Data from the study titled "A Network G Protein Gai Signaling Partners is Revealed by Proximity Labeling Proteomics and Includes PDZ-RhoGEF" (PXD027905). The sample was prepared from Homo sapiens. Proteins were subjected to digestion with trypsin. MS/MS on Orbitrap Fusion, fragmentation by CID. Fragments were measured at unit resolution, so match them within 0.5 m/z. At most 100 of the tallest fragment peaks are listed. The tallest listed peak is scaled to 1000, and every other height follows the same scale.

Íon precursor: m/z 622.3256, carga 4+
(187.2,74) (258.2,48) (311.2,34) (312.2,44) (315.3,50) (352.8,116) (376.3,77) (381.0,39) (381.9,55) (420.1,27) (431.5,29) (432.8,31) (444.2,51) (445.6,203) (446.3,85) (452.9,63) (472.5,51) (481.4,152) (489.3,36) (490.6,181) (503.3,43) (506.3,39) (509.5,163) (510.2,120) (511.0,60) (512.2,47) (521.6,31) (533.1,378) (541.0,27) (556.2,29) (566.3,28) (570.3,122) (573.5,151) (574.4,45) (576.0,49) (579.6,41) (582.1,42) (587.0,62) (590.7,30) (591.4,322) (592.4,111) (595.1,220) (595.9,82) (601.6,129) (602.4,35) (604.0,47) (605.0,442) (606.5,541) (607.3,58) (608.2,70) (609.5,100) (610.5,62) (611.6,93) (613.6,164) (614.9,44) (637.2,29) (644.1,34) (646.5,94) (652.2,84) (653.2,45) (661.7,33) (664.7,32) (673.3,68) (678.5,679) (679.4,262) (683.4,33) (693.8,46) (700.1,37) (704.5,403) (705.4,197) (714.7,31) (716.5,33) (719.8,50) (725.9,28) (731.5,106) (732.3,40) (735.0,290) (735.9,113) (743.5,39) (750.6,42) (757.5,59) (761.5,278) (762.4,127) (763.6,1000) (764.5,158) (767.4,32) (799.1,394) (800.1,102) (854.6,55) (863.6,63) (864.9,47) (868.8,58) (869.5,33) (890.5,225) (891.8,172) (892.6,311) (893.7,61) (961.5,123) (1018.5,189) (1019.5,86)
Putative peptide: [TMT6plex]-VDFLGEAGIM[Oxidation]GQFSHHNIIR (confident, 99%)
Elemental formula: C108[13C]4H173N30[15N]O31S; Calculated monoisotopic mass: 2485.2739 Da; Precursor error: -0.2 ppm; Cleavages seen: 8 of 19; From protein: Ephrin type-A receptor 2 (EPHA2, P29317); Organism: Homo sapiens; Order not shown by the fragments: V1-F3, G11-R20
Peak assignments: 763.6 -> y13++, 678.5 -> y11++, 605.0 -> y10++, 704.5 -> b4, 799.1 -> y14++, 533.1 -> y14+++, 591.4 -> b3, 735.0 -> y12++, 761.5 -> b5, 890.5 -> b6, 595.1 -> y16+++, 705.4 -> b4 isotope, 1018.5 -> b8, 490.6 -> y12+++, 481.4 -> b7++, 762.4 -> b5 isotope, 961.5 -> b7, 592.4 -> b3 isotope, 1019.5 -> b8 isotope, 863.6 -> y15++, 743.5 -> b5-H2O